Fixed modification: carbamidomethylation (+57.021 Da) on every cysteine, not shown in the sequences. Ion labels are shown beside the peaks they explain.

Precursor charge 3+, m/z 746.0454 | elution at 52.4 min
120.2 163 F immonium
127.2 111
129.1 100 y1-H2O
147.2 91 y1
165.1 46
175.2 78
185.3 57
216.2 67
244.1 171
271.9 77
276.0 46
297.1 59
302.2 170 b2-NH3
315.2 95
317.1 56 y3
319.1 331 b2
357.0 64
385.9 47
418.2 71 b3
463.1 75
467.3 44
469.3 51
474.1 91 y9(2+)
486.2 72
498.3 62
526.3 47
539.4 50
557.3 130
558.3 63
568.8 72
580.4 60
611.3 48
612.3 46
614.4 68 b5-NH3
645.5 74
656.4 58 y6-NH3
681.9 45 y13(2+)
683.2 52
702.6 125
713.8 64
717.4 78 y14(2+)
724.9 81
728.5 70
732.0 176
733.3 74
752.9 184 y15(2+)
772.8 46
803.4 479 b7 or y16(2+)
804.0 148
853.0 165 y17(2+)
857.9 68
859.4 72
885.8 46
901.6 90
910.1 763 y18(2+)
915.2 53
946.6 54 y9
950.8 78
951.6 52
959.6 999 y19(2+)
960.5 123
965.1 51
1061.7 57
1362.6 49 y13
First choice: (carb)-FKVNVTAAETADDASRAEAVK
Certainty: 65%
Other contenders: FK(carb)VNVTAAETADDASRAEAVK - 25%
Measured neutral mass: 2235.114 Da

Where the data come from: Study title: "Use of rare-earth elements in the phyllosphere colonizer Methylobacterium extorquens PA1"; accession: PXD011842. The biological source of the sample is Methylorubrum extorquens PA1. Conditions of this sample: strain: PA1; material: bacterial cells. The peptides result from digestion with trypsin. The peptide ions were fragmented by HCD; the mass spectrometer was Orbitrap Fusion. Low-resolution MS/MS; allow 0.5 m/z on fragment masses.